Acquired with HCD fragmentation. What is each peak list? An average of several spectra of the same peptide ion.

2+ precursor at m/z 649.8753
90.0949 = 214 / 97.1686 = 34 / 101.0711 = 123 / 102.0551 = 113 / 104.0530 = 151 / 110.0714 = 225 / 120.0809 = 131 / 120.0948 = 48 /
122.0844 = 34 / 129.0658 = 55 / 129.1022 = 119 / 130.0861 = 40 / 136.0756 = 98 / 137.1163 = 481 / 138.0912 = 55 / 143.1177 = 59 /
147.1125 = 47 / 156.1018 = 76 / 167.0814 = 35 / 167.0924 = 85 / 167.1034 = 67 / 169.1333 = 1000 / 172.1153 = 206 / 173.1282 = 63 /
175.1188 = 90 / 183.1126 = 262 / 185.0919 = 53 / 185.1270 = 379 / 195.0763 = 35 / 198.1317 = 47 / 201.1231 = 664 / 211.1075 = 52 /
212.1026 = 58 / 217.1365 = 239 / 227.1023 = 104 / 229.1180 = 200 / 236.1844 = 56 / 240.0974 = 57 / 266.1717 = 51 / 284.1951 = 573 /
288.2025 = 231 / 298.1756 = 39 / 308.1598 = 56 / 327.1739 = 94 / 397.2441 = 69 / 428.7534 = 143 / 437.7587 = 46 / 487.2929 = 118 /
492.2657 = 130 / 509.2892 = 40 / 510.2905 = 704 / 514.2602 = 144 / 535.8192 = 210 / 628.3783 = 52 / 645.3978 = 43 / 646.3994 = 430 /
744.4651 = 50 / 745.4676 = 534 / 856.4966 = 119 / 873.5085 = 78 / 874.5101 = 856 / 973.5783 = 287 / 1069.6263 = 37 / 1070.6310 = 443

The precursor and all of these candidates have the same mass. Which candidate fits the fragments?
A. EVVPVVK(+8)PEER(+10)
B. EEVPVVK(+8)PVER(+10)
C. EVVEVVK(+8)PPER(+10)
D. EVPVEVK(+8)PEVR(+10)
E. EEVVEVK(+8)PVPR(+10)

It's D: EVPVEVK(+8)PEVR(+10). b and y ions matched to peaks: 6 for A, 4 for B, 4 for C, 12 for D and 2 for E.

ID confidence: 0.99
Annotation:
y(1)	185.1270
y(2)	284.1951
y(4)	510.2905
y(5)	646.3994
y(6)	745.4676
y(7)	874.5101
y(7)²⁺	437.7587
y(8)	973.5783
y(8)²⁺	487.2929
y(9)	1070.6310
y(9)²⁺	535.8192
b(2)	229.1180
y(7)-H2O	856.4966
y(7)-H2O²⁺	428.7534
b(2)-H2O	211.1075
b(3)-H2O	308.1598
a(1)	102.0551
a(2)	201.1231
a(3)	298.1756
internal PE	227.1023
internal VK(+8)	236.1844